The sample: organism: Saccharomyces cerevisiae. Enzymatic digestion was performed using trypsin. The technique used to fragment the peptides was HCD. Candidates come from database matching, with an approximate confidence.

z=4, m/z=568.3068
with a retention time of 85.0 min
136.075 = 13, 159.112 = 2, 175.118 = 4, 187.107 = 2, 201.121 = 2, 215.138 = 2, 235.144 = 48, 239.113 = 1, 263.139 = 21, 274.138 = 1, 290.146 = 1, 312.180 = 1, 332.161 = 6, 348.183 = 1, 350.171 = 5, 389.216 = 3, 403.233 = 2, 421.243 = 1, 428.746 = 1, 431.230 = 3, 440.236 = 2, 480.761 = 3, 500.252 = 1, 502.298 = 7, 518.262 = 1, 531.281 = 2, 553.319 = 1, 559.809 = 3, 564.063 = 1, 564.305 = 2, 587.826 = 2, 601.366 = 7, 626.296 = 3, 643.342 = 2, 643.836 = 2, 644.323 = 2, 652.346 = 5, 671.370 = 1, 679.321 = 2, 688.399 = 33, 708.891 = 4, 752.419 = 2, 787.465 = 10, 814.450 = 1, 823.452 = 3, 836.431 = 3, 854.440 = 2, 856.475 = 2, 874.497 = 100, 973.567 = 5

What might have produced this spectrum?
EIYHTPLLELTHAAQLQHR
Confidence in the match: 99%
Alternatives: n/a

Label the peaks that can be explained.
136.075  Imm-Y
175.118  y1
215.138  a2
312.180  y2
440.236  y3
480.761  y8++
531.281  y9++
553.319  y4
587.826  y10++
626.296  b5-H2O
643.342  y11-H2O++
643.836  y11-NH3++
652.346  y11++
708.891  y12++
752.419  y6
823.452  y7
836.431  b7-H2O
854.440  b7